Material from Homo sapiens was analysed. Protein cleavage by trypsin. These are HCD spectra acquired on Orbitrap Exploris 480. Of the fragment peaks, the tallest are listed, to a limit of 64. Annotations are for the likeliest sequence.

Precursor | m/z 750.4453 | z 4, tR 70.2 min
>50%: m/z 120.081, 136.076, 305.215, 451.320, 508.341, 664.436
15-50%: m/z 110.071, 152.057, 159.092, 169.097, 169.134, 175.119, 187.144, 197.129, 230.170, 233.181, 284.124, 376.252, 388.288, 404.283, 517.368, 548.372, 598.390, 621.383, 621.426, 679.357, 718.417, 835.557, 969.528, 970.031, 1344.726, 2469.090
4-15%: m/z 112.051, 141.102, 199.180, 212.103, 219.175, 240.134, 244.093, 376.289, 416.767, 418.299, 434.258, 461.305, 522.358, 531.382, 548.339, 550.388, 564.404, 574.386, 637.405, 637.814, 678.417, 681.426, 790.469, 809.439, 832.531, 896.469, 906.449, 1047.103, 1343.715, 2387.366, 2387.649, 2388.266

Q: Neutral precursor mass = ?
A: 2997.752 Da. Working: subtract the proton mass 1.00728 from the m/z, then multiply by 4.

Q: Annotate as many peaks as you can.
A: imm F at 120.081; int(PAA) at 240.134; tag ion at 305.215; a1 at 376.289; b1 at 404.283; y1 at 451.320; y2 at 508.341; b2 at 517.368; y7-H2O^2 at 522.358; y3 at 621.426; b3 at 664.436; b9^2 at 790.469; b5 at 832.531; y5 at 835.557; b12^2 at 969.528; b12^2 M+1 at 970.031

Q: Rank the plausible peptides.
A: [TMTpro]-VIFPAAEDK[TMTpro]DQDLITIIGK[TMTpro]
Probability correct: 0.99

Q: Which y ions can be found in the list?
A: y1, y2, y3 and y5.